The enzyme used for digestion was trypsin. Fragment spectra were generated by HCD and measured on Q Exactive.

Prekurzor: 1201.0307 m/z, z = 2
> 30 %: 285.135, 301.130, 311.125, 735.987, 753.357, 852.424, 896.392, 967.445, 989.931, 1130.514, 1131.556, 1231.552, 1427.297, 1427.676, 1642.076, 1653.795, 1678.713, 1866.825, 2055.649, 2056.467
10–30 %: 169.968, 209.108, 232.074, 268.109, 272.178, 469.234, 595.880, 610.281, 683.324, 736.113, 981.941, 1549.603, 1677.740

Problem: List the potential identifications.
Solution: FHPEELVDYTSC(cam)AQNWIYE
Certainty: 99%
Alternative assignments: none close

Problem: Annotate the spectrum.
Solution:
m/z 232.074: internal C(cam)A
m/z 285.135: b_2
m/z 301.130: internal NW
m/z 311.125: y_2
m/z 610.281: y_4
m/z 683.324: internal PEELVD
m/z 753.357: b_6
m/z 852.424: b_7
m/z 896.392: b_15++
m/z 967.445: b_8
m/z 1130.514: b_9
m/z 1231.552: b_10
m/z 1549.603: y_12
m/z 1677.740: b_14

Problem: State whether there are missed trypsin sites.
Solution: Zero missed sites.

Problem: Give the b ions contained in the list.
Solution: b2, b6, b7, b8, b9, b10, b14 and b15.

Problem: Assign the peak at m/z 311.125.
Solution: m/z 311.125 is assigned as y_2, that is, the last 2 residues (YE), charge 1+.